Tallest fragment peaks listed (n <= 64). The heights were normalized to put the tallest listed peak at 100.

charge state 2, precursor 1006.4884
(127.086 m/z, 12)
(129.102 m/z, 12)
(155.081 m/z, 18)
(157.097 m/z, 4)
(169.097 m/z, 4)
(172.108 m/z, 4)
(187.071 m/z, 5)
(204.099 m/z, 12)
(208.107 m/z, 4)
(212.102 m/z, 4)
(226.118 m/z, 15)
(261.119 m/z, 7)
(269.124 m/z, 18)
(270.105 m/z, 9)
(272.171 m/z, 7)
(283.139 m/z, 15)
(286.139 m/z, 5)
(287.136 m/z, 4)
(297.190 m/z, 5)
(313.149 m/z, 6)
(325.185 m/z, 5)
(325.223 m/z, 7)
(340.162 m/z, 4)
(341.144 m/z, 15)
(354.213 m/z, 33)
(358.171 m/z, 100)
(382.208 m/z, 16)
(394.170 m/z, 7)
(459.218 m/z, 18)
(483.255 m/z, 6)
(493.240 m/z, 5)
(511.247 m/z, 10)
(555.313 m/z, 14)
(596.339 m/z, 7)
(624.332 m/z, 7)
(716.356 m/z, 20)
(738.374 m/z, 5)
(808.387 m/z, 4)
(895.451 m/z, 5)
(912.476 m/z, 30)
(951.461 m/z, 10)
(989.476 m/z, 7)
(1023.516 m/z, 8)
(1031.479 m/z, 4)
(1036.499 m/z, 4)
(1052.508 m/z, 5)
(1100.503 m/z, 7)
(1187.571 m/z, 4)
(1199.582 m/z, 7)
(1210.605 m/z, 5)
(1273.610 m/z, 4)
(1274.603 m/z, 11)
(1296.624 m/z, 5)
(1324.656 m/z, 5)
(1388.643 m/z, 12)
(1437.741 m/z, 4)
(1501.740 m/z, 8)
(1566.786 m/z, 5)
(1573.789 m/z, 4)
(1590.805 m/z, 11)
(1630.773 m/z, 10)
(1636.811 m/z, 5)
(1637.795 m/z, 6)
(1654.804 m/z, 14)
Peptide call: GPAGVELNSM[Oxidation]QPVKETPGNA
Confidence in the match: confident
Runners-up: none
Modifications: oxidation on M10 | Molecular formula: C84H138N24O31S | Precursor mass error: -2.9 ppm | Share of listed intensity explained: 84% | Bond coverage: 14 of 19 | From protein: Solute carrier family 2, facilitated glucose transporter member 3 (Slc2a3, P32037) | Residues: 474-493 | Taxon: Mus musculus
Fragment ions:
* 204.099 = y2
* 261.119 = y3
* 358.171 = y4
* 459.218 = y5
* 716.356 = y7
* 912.476 = y9
* 1187.571 = y11
* 1274.603 = y12
* 1388.643 = y13
* 1501.740 = y14
* 1630.773 = y15
* 155.081 = b2
* 226.118 = b3
* 283.139 = b4
* 382.208 = b5
* 511.247 = b6
* 624.332 = b7
* 738.374 = b8
* 1100.503 = b11
* 1296.624 = b13
* 1654.804 = b16
* 187.071 = y2-NH3
* 340.162 = y4-H2O
* 341.144 = y4-NH3
* 895.451 = y9-NH3
* 1023.516 = y10-NH3
* 1210.605 = y12-CH4SO
* 208.107 = b3-H2O
* 493.240 = b6-H2O
* 808.387 = b9-NH3
* 1036.499 = b11-CH4SO
* 1590.805 = b16-CH4SO
* 1636.811 = b16-H2O
* 1637.795 = b16-NH3
* 127.086 = a2
* 354.213 = a5
* 483.255 = a6
* 596.339 = a7
* 129.102 = int. GV-CO
* 157.097 = int. GV
* 169.097 = int. PA
* 269.124 = int. PGN
* 286.139 = int. GVE
* 325.185 = int. QPV
* 325.223 = int. PVK
* 555.313 = int. PVKET

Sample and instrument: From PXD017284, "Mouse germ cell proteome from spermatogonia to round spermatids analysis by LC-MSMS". The sample is from Mus musculus. Sample details: material: male germ cells; time: round spermatids; fraction: fraction 1. For digestion, trypsin was used. MS2 spectra: HCD, acquired on Q Exactive HF.